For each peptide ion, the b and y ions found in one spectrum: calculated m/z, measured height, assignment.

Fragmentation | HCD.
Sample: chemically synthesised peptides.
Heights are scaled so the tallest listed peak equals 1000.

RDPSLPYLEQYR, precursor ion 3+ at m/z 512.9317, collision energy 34
175.119, 372 (y1)
272.135, 189 (b2)
285.156, 46 (b5 2+)
338.182, 78 (y2)
369.188, 55 (b3)
456.220, 404 (b4)
466.241, 246 (y3)
484.745, 71 (y7 2+)
569.304, 1000 (b5)
595.283, 487 (y4)
708.367, 746 (y5)
829.420, 251 (b7)
871.431, 573 (y6)
968.484, 321 (y7)

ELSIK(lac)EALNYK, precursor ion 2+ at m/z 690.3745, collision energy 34
147.113, 247 (y1)
243.134, 264 (b2)
310.176, 242 (y2)
330.166, 347 (b3)
424.219, 438 (y3)
443.250, 56 (b4)
469.253, 197 (y7 2+)
525.795, 83 (y8 2+)
537.303, 260 (y4)
608.340, 435 (y5)
737.383, 685 (y6)
772.409, 48 (b6)
937.499, 1000 (y7)
1050.583, 163 (y8)
1137.615, 422 (y9)

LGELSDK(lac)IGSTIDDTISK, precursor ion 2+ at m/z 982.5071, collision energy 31
147.113, 79 (y1)
171.113, 278 (b2)
234.145, 288 (y2)
300.155, 759 (b3)
347.229, 120 (y3)
413.239, 142 (b4)
448.277, 107 (y4)
500.271, 88 (b5)
563.304, 172 (y5)
587.304, 58 (b11 2+)
615.298, 89 (b6)
675.362, 23 (y12 2+)
678.330, 148 (y6)
791.415, 61 (y7)
815.415, 167 (b7)
832.933, 10 (y15 2+)
892.462, 83 (y8)
928.499, 53 (b8)
979.494, 115 (y9)
1036.516, 1000 (y10)
1149.600, 383 (y11)
1173.600, 4 (b11)
1286.684, 6 (b12)
1349.716, 126 (y12)
1464.743, 111 (y13)
1516.738, 4 (b14)
1551.775, 137 (y14)
1664.859, 42 (y15)
1850.923, 16 (y17)

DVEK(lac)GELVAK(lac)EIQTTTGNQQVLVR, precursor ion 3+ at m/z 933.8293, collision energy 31
175.119, 365 (y1)
215.103, 275 (b2)
274.187, 264 (y2)
344.145, 42 (b3)
387.271, 298 (y3)
457.264, 61 (y8 2+)
486.340, 273 (y4)
544.261, 284 (b4)
607.319, 30 (b10 2+)
614.398, 98 (y5)
730.325, 367 (b6)
742.457, 165 (y6)
843.409, 355 (b7)
856.500, 162 (y7)
913.521, 1000 (y8)
942.478, 175 (b8)
1013.515, 186 (b9)
1014.569, 481 (y9)
1115.617, 574 (y10)
1213.631, 64 (b10)
1216.664, 430 (y11)
1342.674, 65 (b11)
1344.723, 141 (y12)
1455.758, 69 (b12)
1457.807, 88 (y13)
1586.850, 90 (y14)

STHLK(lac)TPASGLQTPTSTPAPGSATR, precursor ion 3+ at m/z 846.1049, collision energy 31
175.119, 159 (y1)
189.087, 29 (b2)
276.167, 41 (y2)
294.659, 82 (y6 2+)
326.146, 110 (b3)
330.177, 23 (y7 2+)
347.204, 22 (y3)
378.704, 81 (y8 2+)
429.227, 41 (y9 2+)
434.236, 15 (y4)
439.230, 66 (b4)
491.257, 61 (y5)
498.261, 56 (b9 2+)
526.772, 69 (b10 2+)
571.794, 171 (y12 2+)
583.314, 51 (b11 2+)
588.310, 262 (y6)
622.318, 96 (y13 2+)
639.346, 176 (b5)
647.344, 68 (b12 2+)
659.347, 54 (y7)
697.867, 150 (b13 2+)
740.394, 277 (b6)
756.400, 1000 (y8)
771.400, 34 (y16 2+)
814.916, 67 (y17 2+)
837.446, 29 (b7)
840.434, 94 (b16 2+)
857.448, 156 (y9)
898.961, 23 (y19 2+)
908.484, 145 (b8)
944.480, 229 (y10)
995.516, 58 (b9)
1045.527, 83 (y11)
1052.537, 174 (b10)
1095.556, 9 (b22 2+)
1142.580, 850 (y12)
1165.621, 196 (b11)
1243.628, 48 (y13)
1293.680, 45 (b12)
1371.686, 31 (y14)
1394.727, 77 (b13)